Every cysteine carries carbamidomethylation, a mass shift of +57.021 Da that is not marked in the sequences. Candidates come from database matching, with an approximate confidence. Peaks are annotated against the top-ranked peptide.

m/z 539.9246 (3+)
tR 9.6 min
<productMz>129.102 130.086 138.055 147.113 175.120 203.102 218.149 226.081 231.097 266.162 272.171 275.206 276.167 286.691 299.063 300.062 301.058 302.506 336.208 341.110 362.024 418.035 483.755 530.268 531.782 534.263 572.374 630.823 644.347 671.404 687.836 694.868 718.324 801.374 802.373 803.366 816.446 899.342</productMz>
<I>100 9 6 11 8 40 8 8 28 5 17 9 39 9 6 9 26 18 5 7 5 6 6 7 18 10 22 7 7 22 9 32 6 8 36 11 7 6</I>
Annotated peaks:
129.102 y1-H2O
130.086 y1-NH3
147.113 y1
226.081 b2-H2O
275.206 y2
286.691 y5(2+)
341.110 b3-H2O
572.374 y5
687.836 y12(2+)
816.446 y7
899.342 b8-H2O
Best candidate: ENDEDAKDEPTVKK
Probability correct: 0.90
Calculated mass: 1616.7530 Da
Error: -0.6 ppm
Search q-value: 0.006
Organism: Nasonia vitripennis
Neutral mass: 1616.752 Da
Stretches of unproven order: E1-N2, D3-K7, D8-E9, P10-V12

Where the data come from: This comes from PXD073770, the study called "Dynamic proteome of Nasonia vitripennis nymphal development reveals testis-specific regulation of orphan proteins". The sample originates from Nasonia vitripennis. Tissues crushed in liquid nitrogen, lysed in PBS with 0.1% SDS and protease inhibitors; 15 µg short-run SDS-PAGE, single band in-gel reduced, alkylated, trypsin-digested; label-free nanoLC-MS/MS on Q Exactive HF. For digestion, trypsin was used. Instrument for these spectra: Q Exactive HF.